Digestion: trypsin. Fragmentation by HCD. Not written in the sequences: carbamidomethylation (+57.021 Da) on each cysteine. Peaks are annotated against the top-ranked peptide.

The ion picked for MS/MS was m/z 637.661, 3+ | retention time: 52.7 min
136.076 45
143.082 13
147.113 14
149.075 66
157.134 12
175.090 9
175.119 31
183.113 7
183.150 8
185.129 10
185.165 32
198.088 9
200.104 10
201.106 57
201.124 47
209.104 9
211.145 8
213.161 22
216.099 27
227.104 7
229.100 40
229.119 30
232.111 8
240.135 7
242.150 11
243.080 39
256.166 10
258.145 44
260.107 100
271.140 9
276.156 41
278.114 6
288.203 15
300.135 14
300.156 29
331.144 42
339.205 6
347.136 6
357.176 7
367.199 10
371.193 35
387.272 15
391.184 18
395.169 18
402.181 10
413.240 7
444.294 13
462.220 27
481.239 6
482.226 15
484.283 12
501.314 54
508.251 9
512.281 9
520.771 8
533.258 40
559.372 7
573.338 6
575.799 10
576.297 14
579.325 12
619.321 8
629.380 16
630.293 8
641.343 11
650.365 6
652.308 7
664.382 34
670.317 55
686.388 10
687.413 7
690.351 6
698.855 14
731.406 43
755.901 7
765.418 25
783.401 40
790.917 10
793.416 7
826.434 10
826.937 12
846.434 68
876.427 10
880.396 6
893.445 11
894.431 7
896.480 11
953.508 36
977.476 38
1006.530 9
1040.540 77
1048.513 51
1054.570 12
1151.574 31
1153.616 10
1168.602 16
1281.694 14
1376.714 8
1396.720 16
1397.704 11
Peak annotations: 147.11: y1 +K; 276.16: y2 +E; 391.18: y3 +D; 462.22: y4 +A; 533.26: y5 +A; 670.32: y6 +H; 783.40: y7 +L; 896.48: y8 +I; 953.51: y9 +G; 1040.54: y10 +S; 520.77: y10(2+); 1168.60: y11 +Q; 641.34: y12(2+) +L; 1396.72: y13 +D; 698.86: y13(2+); 790.92: y15(2+) +AL; 826.43: y16(2+) +A; 260.11: b2 +MQ; 331.14: b3 +A; 402.18: b4 +A; 630.29: b6 +LD; 258.15: y2-18; 652.31: y6-18; 1151.57: y11-17; 575.80: y11-18(2+); 690.35: y13-17(2+); 243.08: b2-17; 232.11: a2; 256.17: AAL internal; 271.14: QAA internal; 300.16: ALD internal; 357.18: DLQ internal; 371.19: AALD internal; 395.17: HAAD internal; 413.24: ALDL internal; 576.30: y11-18(2+)+i; 826.94: y16(2+)+i
Plausible peptides:
* MQAALDLQSGILHAADEK | confident
Modified residues: none | Chemical formula: C81H135N23O28S | Bond coverage: 16 of 17 | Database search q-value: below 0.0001 | Measured neutral mass: 1909.961 Da